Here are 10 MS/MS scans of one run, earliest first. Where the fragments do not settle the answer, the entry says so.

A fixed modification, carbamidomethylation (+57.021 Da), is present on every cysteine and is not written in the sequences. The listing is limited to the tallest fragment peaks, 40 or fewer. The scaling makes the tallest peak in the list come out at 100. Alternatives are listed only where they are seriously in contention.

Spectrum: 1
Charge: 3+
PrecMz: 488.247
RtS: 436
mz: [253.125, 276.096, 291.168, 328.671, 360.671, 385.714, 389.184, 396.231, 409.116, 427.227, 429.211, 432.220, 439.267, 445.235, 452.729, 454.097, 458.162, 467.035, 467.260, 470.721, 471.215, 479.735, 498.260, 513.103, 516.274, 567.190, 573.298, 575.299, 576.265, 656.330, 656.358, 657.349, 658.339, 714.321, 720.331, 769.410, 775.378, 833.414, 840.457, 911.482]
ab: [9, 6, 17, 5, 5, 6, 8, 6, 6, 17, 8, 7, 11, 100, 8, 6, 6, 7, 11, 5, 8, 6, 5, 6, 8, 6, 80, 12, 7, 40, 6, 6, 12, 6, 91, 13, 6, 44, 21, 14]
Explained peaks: none made
Call: unidentified

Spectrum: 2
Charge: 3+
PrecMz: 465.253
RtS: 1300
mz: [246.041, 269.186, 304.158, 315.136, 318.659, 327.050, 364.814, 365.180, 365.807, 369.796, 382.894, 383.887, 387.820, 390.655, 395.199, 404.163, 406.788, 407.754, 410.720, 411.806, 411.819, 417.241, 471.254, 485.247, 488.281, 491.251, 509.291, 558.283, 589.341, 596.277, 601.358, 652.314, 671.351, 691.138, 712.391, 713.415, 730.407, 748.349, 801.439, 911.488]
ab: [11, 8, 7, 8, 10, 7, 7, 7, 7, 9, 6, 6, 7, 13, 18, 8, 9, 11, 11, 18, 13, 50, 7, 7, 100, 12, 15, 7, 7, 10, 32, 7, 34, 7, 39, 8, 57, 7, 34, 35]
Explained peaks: none made
Call: unidentified

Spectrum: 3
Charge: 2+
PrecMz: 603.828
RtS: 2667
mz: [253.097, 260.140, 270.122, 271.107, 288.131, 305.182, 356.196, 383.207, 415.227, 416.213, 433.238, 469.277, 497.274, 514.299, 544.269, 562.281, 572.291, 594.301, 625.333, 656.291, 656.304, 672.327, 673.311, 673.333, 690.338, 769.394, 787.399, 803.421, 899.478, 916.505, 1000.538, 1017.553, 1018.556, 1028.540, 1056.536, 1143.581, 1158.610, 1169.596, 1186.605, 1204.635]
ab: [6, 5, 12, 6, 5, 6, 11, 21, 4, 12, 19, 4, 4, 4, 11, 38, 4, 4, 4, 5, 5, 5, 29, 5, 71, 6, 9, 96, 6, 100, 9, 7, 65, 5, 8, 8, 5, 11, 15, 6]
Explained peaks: none made
Call: none found

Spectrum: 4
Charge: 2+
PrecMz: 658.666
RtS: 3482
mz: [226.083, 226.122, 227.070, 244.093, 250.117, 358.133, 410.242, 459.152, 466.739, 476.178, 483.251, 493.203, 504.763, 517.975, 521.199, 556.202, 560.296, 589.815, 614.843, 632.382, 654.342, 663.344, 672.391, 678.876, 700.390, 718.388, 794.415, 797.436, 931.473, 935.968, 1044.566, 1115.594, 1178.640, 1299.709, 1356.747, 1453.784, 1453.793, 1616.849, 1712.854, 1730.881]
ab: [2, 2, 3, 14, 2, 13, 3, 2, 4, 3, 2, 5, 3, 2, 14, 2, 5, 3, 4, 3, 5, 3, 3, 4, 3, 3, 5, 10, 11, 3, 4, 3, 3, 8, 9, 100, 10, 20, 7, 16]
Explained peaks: none made
Call: unknown
Part of the spectrum fits: DQNYPGAIAIHHPNVAEK, charge 3, m/z 658.66; its peaks: 244.093 -> b2, 358.133 -> b3, 521.199 -> b4, 794.415 -> y7, 931.473 -> y8, 1115.594 -> y10, 1299.709 -> y12, 1356.747 -> y13, 1453.793 -> y14, 1616.849 -> y15

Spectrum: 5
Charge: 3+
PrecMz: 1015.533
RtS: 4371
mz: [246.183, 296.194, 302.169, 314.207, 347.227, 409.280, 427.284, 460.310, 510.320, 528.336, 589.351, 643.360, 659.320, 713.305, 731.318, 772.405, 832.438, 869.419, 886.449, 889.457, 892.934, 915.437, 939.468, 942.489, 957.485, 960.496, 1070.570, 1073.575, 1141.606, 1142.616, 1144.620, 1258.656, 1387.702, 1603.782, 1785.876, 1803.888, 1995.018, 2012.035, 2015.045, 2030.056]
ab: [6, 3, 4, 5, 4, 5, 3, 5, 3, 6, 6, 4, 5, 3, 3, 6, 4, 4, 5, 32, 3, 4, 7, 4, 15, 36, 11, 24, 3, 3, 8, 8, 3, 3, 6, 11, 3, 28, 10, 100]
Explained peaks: none made
Call: none found
Part of the spectrum fits: LISLTDENALAGNEELTVK, charge 2, m/z 1015.53; its peaks: 246.183 -> y2, 314.207 -> b3, 347.227 -> y3, 460.310 -> y4, 528.336 -> b5, 772.405 -> b7, 832.438 -> y7, 886.449 -> b8, 889.457 -> y8, 957.485 -> b9, 960.496 -> y9, 1070.570 -> b10, 1141.606 -> b11, 1144.620 -> y11, 1258.656 -> y12, 1387.702 -> y13, 1603.782 -> y15, 1803.888 -> y17

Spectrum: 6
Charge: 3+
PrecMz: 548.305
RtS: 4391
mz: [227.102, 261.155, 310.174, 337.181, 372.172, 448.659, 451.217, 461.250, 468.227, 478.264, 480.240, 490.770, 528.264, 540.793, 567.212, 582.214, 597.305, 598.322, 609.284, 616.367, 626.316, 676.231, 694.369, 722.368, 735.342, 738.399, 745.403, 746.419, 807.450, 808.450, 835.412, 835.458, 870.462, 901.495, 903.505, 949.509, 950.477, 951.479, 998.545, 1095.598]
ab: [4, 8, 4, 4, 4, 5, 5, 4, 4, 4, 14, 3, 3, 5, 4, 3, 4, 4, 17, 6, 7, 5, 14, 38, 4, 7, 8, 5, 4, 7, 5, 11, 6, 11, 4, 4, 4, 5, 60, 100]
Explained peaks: none made
Call: unidentified

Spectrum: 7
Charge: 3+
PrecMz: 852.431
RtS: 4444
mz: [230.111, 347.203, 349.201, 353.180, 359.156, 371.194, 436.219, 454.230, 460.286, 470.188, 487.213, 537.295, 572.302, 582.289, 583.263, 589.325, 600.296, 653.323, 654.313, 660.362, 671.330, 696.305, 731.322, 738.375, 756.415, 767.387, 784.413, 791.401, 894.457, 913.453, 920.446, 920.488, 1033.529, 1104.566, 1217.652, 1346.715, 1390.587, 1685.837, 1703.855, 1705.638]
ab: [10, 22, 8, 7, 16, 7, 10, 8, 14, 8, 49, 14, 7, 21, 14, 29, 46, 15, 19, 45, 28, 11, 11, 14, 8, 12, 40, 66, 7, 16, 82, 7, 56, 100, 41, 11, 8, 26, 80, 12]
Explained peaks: none made
Call: unassigned
Part of the spectrum fits: TQEQLALEMAELTAR, charge 2, m/z 852.43; its peaks: 347.203 -> y3, 359.156 -> b3, 460.286 -> y4, 487.213 -> b4, 600.296 -> b5, 920.446 -> y8, 1033.529 -> y9, 1104.566 -> y10, 1217.652 -> y11

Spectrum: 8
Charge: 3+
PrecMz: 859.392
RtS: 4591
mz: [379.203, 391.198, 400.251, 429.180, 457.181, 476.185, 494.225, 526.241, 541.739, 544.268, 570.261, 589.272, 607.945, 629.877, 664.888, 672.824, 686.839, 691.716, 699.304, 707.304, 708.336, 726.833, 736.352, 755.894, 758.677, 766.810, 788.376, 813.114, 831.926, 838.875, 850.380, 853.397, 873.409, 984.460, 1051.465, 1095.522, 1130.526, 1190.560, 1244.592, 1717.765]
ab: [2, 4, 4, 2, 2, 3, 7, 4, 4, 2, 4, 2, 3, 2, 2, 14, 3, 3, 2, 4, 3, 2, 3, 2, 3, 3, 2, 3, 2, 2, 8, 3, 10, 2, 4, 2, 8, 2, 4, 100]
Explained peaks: none made
Call: no confident match

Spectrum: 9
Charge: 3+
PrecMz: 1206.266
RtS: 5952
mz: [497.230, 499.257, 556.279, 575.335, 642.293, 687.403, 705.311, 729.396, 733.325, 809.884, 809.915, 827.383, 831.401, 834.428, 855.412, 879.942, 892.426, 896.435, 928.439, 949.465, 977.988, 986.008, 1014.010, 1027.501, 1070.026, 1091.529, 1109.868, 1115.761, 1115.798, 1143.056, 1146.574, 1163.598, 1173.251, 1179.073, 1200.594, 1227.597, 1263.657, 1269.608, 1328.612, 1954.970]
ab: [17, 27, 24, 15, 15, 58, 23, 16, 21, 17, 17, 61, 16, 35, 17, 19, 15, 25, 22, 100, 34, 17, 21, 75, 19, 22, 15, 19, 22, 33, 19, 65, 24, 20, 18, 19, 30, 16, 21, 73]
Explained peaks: 687.403 -> y7, 834.428 -> y8, 949.465 -> y9, 1163.598 -> y11, 497.230 -> b4, 827.383 -> b8, 928.439 -> b9, 1027.501 -> b10, 1954.970 -> b19, 1146.574 -> y11-NH3, 879.942 -> y17-NH3 2+, 1200.594 -> precursor-NH3 3+
Call: YFVSSGSVTVNADSSVQLLAEEAVTLDM[+15.9949]LDLGAAK (90%)

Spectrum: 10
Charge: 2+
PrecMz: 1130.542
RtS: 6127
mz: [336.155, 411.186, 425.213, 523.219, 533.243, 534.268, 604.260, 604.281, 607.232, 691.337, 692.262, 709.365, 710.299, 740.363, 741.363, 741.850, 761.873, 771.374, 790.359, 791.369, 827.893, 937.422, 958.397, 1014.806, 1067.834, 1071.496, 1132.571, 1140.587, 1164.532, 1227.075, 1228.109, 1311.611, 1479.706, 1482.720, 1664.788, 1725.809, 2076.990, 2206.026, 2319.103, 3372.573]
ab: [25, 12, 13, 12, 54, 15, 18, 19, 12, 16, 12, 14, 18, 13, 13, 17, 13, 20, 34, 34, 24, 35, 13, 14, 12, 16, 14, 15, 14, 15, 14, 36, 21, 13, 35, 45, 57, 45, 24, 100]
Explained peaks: none made
Call: no reliable match

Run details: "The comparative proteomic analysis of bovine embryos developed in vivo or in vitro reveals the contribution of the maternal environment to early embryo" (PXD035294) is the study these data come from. This sample is of Bos taurus origin. The proteins underwent trypsin digestion. Data acquired on timsTOF.